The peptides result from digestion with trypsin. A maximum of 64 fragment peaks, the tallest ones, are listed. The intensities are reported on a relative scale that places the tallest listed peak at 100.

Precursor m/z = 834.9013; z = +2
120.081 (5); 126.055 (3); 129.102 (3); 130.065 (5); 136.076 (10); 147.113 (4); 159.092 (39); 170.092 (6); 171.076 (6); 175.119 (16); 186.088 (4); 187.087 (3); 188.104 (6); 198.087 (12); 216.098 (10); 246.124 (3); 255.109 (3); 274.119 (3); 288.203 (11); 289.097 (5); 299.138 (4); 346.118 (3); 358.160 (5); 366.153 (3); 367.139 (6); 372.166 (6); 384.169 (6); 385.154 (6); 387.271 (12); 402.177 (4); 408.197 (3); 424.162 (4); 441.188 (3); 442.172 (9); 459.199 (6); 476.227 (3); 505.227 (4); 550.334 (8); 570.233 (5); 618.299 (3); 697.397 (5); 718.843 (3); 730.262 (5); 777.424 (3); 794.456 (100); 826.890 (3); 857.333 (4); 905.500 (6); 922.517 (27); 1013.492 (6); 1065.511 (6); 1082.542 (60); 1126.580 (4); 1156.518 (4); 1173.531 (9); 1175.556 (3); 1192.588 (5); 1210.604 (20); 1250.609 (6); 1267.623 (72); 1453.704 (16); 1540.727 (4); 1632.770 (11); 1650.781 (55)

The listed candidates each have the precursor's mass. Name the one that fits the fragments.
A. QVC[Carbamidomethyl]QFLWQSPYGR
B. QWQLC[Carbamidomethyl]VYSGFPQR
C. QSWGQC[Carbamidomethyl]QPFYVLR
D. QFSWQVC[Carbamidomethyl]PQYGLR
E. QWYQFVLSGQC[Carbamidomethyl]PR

C
How many b and y ions match? 2 for A, 2 for B, 15 for C, 3 for D and 2 for E.

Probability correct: 0.99
Peak labels:
- y1, 175.119
- y2, 288.203
- y3, 387.271
- y4, 550.334
- y5, 697.397
- y6, 794.456
- y7, 922.517
- y8, 1082.542
- y9, 1210.604
- y10, 1267.623
- y11, 1453.704
- y12, 1540.727
- b2, 216.098
- b3, 402.177
- b4, 459.199
- y6-17, 777.424
- y8-17, 1065.511
- y10-17, 1250.609
- y11-17(2+), 718.843
- b2-18, 198.087
- b3-18, 384.169
- b3-17, 385.154
- b4-18, 441.188
- b4-17, 442.172
- b5-17, 570.233
- b6-17, 730.262
- b7-18, 857.333
- a2, 188.104
- internal-GQ, 186.088
- internal-SW-28, 246.124
- internal-SW, 274.119
- internal-QC[Carbamidomethyl], 289.097
- internal-GQC[Carbamidomethyl], 346.118
- internal-WGQ, 372.166
- immonium F, 120.081
- immonium Y, 136.076
- immonium W, 159.092